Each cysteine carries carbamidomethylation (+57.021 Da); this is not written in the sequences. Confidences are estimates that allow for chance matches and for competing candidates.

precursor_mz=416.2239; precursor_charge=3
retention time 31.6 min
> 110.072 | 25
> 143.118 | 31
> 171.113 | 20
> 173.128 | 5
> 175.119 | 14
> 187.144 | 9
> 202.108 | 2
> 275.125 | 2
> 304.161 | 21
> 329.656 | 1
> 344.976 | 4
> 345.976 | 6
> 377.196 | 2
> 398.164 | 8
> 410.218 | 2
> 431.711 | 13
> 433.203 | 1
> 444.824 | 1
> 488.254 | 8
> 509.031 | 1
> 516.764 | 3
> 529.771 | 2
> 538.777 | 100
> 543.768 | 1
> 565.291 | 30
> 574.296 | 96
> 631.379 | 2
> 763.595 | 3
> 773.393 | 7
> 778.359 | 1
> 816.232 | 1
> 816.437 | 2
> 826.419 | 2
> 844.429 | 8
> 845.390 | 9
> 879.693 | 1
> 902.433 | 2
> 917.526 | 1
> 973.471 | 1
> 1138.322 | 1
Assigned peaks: 175.119 is y1 +R | 304.161 is y2 +E | 433.203 is y3 +E | 431.711 is y6++ +SWR | 488.254 is y7++ +L | 538.777 is y8++ +T | 574.296 is y9++ +A | 171.113 is b2 +VA | 845.390 is y6-NH3 | 529.771 is y8-H2O++ | 565.291 is y9-H2O++ | 143.118 is a2 | 410.218 is prec-H2O+++
Candidate: VATLSWREER (confidence 0.99)
PTMs: none
Monoisotopic mass: 1245.6466 Da
Intensity explained: 77%
Protein match: G patch domain and ankyrin repeat-containing protein 1 (GPANK1, O95872)
Location: 326-335
Measured neutral mass: 1245.650 Da

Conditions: The analysed material came from Homo sapiens. Conditions of this sample: strain: U2OS; material: cells; extract: SUMO-modified peptides enriched; method: Q Exactive HF, fractionated; fraction: fraction 4. Digestion enzyme: trypsin. Peptide fragmentation: HCD.